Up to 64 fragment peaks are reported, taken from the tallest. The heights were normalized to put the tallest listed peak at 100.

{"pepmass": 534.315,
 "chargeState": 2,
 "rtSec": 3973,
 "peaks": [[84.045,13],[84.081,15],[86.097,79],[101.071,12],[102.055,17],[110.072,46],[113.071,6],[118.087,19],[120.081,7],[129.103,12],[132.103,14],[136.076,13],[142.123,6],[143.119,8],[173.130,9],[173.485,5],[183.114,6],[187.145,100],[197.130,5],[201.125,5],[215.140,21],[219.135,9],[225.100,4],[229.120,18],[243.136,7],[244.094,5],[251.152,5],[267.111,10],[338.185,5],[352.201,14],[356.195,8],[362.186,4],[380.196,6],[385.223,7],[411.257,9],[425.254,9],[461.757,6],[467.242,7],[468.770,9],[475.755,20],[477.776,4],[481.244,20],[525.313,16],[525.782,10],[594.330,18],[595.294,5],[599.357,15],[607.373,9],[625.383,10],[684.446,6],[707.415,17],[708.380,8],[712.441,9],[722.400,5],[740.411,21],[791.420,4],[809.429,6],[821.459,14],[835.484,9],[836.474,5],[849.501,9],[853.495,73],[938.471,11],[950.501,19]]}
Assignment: TILDRIHSL (prob. 0.99)
Formula: C47H82N14O14; Monoisotopic mass: 1066.6135 Da; Bond coverage: 7 of 8; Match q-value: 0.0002; Source protein: Ras-related GTP-binding protein B (RRAGB, Q5VZM2); Location: 75-83; Observed mass: 1066.615 Da; Order taken from the database: T1-I2
Fragment annotation: 187.145 -> a2, 86.097 -> immonium L/I, 853.495 -> y7, 110.072 -> immonium H, 740.411 -> y6, 215.140 -> b2, 229.120 -> internal LD, 525.313 -> precursor-H2O^2, 599.357 -> b5, 132.103 -> y1, 625.383 -> y5, 712.441 -> b6, 835.484 -> y7-H2O, 425.254 -> b7^2, 607.373 -> y5-H2O, 219.135 -> y2, 468.770 -> b8^2, 849.501 -> b7, 356.195 -> y3, 385.223 -> internal LDR, 684.446 -> a6, 722.400 -> y6-H2O, 836.474 -> y7-NH3, 251.152 -> internal IH, 201.125 -> y2-H2O, 338.185 -> y3-H2O, 197.130 -> b2-H2O, 225.100 -> internal HS
Probably co-isolated: TLHEILNEV (2+), giving 118.087 -> y1, 352.201 -> b3, 481.244 -> b4, 594.330 -> b5, 707.415 -> b6, 821.459 -> b7, 950.501 -> b8

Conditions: Sample source (organism): Homo sapiens. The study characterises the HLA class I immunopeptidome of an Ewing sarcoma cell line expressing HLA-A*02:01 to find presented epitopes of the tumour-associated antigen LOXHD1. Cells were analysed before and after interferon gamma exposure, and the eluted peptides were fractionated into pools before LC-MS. Conditions of this sample: run type: fraction series; strain: SK-N-MC expressing HLA-A*02:01; material: cells; health: Ewing sarcoma; treatment: interferon gamma; dose: 100 IU/mL; time: 24 h; extract: HLA class I peptides (bb7.2 immunoprecipitation); fraction: 3. No protease digestion was performed before the peptides were measured. The instrument was Orbitrap Fusion, and the fragmentation method was HCD.